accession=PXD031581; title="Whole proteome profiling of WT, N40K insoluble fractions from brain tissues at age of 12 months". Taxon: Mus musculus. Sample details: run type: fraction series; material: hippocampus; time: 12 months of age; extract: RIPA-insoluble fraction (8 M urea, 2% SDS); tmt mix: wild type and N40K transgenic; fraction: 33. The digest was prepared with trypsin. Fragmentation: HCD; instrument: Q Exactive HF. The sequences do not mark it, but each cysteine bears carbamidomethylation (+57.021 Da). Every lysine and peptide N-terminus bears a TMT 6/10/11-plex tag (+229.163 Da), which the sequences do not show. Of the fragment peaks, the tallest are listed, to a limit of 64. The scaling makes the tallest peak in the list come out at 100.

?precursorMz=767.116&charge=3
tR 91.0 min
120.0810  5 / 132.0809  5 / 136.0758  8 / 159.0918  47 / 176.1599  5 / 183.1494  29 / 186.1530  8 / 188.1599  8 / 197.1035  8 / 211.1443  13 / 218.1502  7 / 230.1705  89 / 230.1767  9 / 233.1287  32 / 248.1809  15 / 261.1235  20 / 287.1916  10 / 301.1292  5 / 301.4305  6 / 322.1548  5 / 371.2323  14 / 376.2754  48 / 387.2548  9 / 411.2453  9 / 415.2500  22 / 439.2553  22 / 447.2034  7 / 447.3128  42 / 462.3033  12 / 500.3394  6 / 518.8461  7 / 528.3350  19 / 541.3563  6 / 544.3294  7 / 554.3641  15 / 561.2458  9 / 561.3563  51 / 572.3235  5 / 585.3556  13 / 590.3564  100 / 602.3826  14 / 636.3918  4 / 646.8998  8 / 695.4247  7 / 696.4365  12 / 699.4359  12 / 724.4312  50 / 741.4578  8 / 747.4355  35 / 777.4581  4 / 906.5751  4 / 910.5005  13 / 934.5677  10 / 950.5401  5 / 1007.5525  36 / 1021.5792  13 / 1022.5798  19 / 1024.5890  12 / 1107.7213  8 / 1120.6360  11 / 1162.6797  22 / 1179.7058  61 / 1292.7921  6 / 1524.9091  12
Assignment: GQLGRPILDIPYWNAK [99%]
Chemical formula: C102[13C]8H173N25[15N]2O26 | Matched intensity: 79% | Bonds covered: 12 of 15 | Protein: E3 ubiquitin-protein ligase MYCBP2 (Mycbp2, Q7TPH6) | Order not shown by the fragments: P6-D9
Ion assignments:
m/z 136.0758: immonium Y
m/z 159.0918: immonium W
m/z 183.1494: int. PI-CO
m/z 211.1443: int. PI
m/z 230.1705: cleaved tag
m/z 233.1287: int. PY-CO
m/z 261.1235: int. PY
m/z 287.1916: b1
m/z 301.1292: int. WN
m/z 371.2323: b5++
m/z 376.2754: y1
m/z 387.2548: a2
m/z 411.2453: b6-NH3++
m/z 415.2500: b2
m/z 439.2553: int. PILD
m/z 447.2034: int. PYW
m/z 447.3128: y2
m/z 500.3394: a3
m/z 528.3350: b3
m/z 544.3294: y3-NH3
m/z 561.2458: int. PYWN
m/z 561.3563: y3
m/z 585.3556: b4
m/z 590.3564: b9++
m/z 646.8998: b10++
m/z 695.4247: b11++
m/z 724.4312: b5-NH3
m/z 741.4578: b5
m/z 747.4355: y4
m/z 910.5005: y5
m/z 934.5677: b7-NH3
m/z 1007.5525: y6
m/z 1120.6360: y7
m/z 1162.6797: b9-NH3
m/z 1179.7058: b9
m/z 1292.7921: b10